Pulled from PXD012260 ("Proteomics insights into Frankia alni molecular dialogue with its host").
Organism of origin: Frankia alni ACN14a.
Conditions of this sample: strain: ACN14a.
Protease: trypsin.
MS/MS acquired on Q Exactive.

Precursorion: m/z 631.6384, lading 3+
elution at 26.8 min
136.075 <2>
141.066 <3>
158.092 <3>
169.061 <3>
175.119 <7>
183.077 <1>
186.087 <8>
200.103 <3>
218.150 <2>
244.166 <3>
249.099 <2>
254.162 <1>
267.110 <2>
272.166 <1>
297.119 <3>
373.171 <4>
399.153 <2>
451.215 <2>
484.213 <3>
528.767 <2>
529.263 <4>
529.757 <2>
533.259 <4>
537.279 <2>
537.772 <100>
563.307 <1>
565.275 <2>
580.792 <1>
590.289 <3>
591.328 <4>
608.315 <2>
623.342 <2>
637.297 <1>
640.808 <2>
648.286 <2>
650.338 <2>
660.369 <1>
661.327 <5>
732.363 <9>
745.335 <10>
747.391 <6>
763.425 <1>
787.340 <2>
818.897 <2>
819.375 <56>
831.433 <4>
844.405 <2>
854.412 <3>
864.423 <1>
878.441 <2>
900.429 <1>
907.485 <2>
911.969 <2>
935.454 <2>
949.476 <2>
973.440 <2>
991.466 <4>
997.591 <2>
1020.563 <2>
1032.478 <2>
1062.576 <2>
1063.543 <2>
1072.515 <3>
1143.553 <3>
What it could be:
* ANAGVEAHAVEVPDGEEAK [99%]
Mods: none | Elemental formula: C79H125N23O31 | Share of listed intensity explained: 17% | Bond coverage: 11 of 18 | Species: Frankia alni | Observed mass: 1891.893 Da | Order not fixed by the main ion series: A1-N2, G4-A7, G15-E17, A18-K19
Identified fragments:
| m/z | ion |
|---|---|
| 745.335 | y7 |
| 186.087 | b2 |
| 533.259 | y5 |
| 373.171 | y7^2 |
| 1072.515 | y10 |
| 854.412 | y17^2 |
| 297.119 | b4-NH3 |
| 1143.553 | y11 |
| 158.092 | a2 |
| 169.061 | b2-NH3 |
| 973.440 | y9 |
| 844.405 | y8 |
| 218.150 | y2 |
| 640.808 | y12^2 |
| 818.897 | y16^2 |
| 648.286 | y6 |
| 1032.478 | b11-NH3 |
Probable co-eluting peptide: TGLC[Carbamidomethyl]VAAGGATER, 2+, precursor 631.81. Ions: y1 175.119, y6 590.289, y7 661.327, y8 732.363, y9 831.433, y10 991.466